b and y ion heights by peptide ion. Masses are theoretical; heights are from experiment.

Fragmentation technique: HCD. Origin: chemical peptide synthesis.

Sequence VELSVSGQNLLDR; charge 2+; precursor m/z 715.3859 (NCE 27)
175.119 9 y1
229.118 73 b2
290.146 8 y2
342.202 18 b3
403.230 9 y3
429.234 15 b4
451.738 2 y8²⁺
501.272 6 y9²⁺
516.314 4 y4
528.303 4 b5
544.788 3 y10²⁺
601.330 15 y11²⁺
615.335 2 b6
630.357 9 y5
665.852 1 y12²⁺
758.416 6 y6
815.437 36 y7
902.469 100 y8
1001.537 26 y9
1027.542 1 b10
1088.569 43 y10
1201.654 21 y11
1330.696 2 y12

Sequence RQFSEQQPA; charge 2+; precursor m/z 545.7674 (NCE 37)
187.108 100 y2
285.167 5 b2
432.235 12 b3
452.717 2 b7²⁺
519.267 13 b4
648.310 42 b5
776.369 40 b6
904.427 39 b7

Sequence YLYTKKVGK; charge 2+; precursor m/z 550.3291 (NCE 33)
147.113 14 y1
204.134 14 y2
277.155 47 b2
303.203 11 y3
412.255 37 y7²⁺
431.298 19 y4
448.766 3 b7²⁺
468.797 25 y8²⁺
559.393 18 y5
660.440 47 y6
797.456 4 b6
823.504 100 y7
896.524 4 b7
936.588 10 y8

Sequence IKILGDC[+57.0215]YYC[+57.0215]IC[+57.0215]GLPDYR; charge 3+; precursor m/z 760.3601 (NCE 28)
175.119 4 y1
242.186 6 b2
275.635 14 y4²⁺
338.182 66 y2
355.270 6 b3
440.703 10 y7²⁺
453.209 3 y3
468.354 5 b4
482.252 1 b8²⁺
497.245 3 y8²⁺
550.262 86 y4
563.784 1 b9²⁺
577.260 4 y9²⁺
640.403 5 b6
643.799 10 b10²⁺
663.346 11 y5
700.341 2 b11²⁺
720.367 67 y6
800.433 4 b7
808.867 3 b13²⁺
880.398 100 y7
963.497 17 b8
993.482 28 y8
1126.560 15 b9
1153.513 13 y9
1286.591 13 b10
1316.576 2 y10
1399.675 6 b11

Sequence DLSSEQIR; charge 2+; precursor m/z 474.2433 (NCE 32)
175.119 9 y1
229.118 20 b2
288.203 3 y2
316.150 2 b3
416.262 10 y3
545.304 12 y4
632.336 29 y5
719.368 100 y6

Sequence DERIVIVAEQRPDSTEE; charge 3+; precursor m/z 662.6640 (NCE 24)
148.060 100 y1
245.077 10 b2
277.103 11 y2
363.711 3 b6²⁺
378.151 3 y3
413.245 11 b7²⁺
448.764 9 b8²⁺
513.285 3 b9²⁺
613.330 17 b5
655.365 48 b11²⁺
677.262 11 y6
726.414 23 b6
761.405 9 b13²⁺
804.921 16 b14²⁺
825.483 14 b7
855.444 61 b15²⁺
871.458 12 y15²⁺
896.520 6 b8
919.966 90 b16²⁺
961.422 6 y8
1090.465 4 y9

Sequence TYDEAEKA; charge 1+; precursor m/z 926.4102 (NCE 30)
218.150 85 y2
347.193 73 y3
380.145 100 b3
418.230 61 y4
509.188 84 b4
547.272 80 y5
580.225 44 b5
662.299 57 y6
709.268 57 b6

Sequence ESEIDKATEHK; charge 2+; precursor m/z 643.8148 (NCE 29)
147.113 47 y1
217.082 25 b2
284.172 83 y2
346.124 64 b3
357.201 9 y6²⁺
413.214 22 y3
414.714 8 y7²⁺
459.209 8 b4
471.256 30 y8²⁺
514.262 30 y4
535.777 48 y9²⁺
570.762 64 b10²⁺
574.235 13 b5
579.293 70 y10²⁺
585.299 56 y5
702.330 4 b6
713.394 55 y6
773.368 12 b7
828.421 100 y7
874.415 8 b8
941.505 40 y8
1003.458 31 b9
1070.548 16 y9
1140.517 33 b10
1157.580 3 y10

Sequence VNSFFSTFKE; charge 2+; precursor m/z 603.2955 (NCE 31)
148.060 12 y1
214.119 100 b2
276.155 45 y2
301.151 36 b3
379.690 2 y6²⁺
423.224 28 y3
448.219 2 b4
524.271 22 y4
595.287 4 b5
611.304 69 y5
682.320 2 b6
758.372 88 y6
905.440 33 y7
992.472 97 y8
1106.515 44 y9

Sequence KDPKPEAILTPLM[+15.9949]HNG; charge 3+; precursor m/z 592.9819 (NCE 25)
244.129 16 b2
327.141 9 y3
341.182 3 b3
342.660 53 y6²⁺
383.708 9 b7²⁺
393.184 25 y7²⁺
440.250 44 b8²⁺
449.726 3 y8²⁺
469.277 3 b4
474.177 9 y4
496.792 38 b9²⁺
541.787 6 y10²⁺
547.316 47 b10²⁺
684.313 100 y6
766.409 9 b7
767.408 28 y14²⁺
785.361 50 y7
824.922 16 y15²⁺
879.493 22 b8
898.445 19 y8
992.578 9 b9
1093.625 9 b10

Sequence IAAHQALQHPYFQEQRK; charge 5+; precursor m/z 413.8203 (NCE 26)
147.113 4 y1
185.128 6 b2
216.140 4 y3²⁺
303.214 3 y2
344.690 1 y5²⁺
365.858 33 y8³⁺
411.544 7 y9³⁺
418.225 7 y6²⁺
431.272 12 y3
454.230 3 y10³⁺
491.925 3 y11³⁺
499.756 14 y7²⁺
515.604 7 y12³⁺
521.283 3 b5
548.283 100 y8²⁺
558.290 6 y13³⁺
560.315 14 y4
592.320 12 b6
603.976 19 y14³⁺
616.812 14 y9²⁺
627.655 1 y15³⁺
680.841 4 y10²⁺
688.374 7 y5
705.404 3 b7
737.383 3 y11²⁺
772.902 3 y12²⁺
833.463 3 b8
835.442 9 y6
998.505 4 y7
1095.558 3 y8

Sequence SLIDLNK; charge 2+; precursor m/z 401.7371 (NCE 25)
147.113 2 y1
201.123 30 b2
261.156 10 y2
301.679 4 y5²⁺
314.207 1 b3
358.221 2 y6²⁺
374.240 13 y3
489.267 30 y4
602.351 100 y5
715.435 3 y6

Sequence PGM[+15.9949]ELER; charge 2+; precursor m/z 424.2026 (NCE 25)
155.081 28 b2
175.119 20 y1
302.117 13 b3
304.162 8 y2
347.165 9 y5²⁺
375.676 2 y6²⁺
417.246 17 y3
431.159 6 b4
544.244 3 b5
546.288 27 y4
673.286 5 b6
693.324 30 y5
750.345 100 y6

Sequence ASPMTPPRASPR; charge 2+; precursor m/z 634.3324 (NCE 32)
175.119 29 y1
390.727 29 y7²⁺
555.298 100 y10²⁺
598.814 14 y11²⁺
780.448 29 y7